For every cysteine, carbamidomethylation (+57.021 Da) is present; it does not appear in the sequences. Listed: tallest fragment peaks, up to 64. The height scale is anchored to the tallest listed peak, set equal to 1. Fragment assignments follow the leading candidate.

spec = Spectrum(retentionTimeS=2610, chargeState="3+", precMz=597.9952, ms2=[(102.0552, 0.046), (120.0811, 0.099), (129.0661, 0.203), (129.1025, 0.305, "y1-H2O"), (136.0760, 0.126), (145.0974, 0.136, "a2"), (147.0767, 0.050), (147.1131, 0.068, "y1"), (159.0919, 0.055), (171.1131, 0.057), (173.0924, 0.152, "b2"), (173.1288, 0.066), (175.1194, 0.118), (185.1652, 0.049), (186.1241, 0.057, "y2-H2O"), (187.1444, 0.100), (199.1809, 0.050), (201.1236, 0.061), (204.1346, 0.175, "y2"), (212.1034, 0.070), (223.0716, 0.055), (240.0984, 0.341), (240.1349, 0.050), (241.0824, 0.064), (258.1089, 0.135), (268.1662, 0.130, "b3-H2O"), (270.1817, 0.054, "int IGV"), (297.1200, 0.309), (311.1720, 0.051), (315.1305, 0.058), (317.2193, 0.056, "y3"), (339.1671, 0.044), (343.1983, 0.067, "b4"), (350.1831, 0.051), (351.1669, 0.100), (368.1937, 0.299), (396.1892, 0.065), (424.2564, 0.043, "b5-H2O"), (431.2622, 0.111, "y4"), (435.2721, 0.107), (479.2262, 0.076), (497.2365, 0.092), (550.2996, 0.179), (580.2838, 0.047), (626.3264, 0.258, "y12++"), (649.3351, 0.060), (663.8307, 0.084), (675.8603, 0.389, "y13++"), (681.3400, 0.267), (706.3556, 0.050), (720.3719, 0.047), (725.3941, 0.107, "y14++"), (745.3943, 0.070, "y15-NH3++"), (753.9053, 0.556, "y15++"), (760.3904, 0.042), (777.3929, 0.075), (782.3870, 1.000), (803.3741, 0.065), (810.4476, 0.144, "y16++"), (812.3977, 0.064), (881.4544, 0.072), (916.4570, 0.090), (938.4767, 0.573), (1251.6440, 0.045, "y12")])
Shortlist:
- ATIGVVGNGDHNLINLGK, 0.50
- ATIGVVGNGEHNLVNIGK, 0.35
- ATIGVVGNGDHNLINIGK, 0.15
Neutral mass: 1790.964 Da
Likely also present: VREETGMLVATEVAMR (3+), giving y1 175.1194, y6 706.3556, y7 777.3929, b7 803.3741, b8 916.4570

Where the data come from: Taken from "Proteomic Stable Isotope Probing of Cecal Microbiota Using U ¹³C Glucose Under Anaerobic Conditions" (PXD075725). Conditions of this sample: organism: mouse cecal microbiota; treatment: 100% U-13C glucose labelling; medium: deoxygenated M9 medium with 0.3 g/L sodium thioglycolate; setting: anaerobic incubation. Peptides were produced with trypsin as the protease. How were the spectra acquired? On Orbitrap Fusion Lumos, using HCD.